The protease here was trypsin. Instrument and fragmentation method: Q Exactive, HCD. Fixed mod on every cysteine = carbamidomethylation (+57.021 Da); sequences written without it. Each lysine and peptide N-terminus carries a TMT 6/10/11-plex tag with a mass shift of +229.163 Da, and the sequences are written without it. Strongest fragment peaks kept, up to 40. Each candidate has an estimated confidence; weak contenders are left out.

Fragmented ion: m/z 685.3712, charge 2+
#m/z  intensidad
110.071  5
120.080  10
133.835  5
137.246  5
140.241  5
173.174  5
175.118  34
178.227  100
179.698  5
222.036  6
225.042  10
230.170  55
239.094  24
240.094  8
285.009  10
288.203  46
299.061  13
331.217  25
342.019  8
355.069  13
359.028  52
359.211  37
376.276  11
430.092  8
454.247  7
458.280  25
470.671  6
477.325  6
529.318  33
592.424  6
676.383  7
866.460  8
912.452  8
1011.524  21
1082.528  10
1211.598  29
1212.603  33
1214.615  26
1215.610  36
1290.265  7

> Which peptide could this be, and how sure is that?
EVAFW[+3.9949]SELR [90%]

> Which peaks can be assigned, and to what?
m/z 120.08: imm(F)
m/z 175.12: y1
m/z 230.17: cleaved tag
m/z 288.20: y2
m/z 331.22: a1
m/z 359.21: b1
m/z 458.28: b2
m/z 529.32: b3
m/z 676.38: b4
m/z 866.46: b5
m/z 912.45: y7
m/z 1011.52: y8
m/z 1082.53: b7

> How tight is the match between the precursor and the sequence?
Referenced to the computed m/z of 685.3693, the error is +2.8 ppm.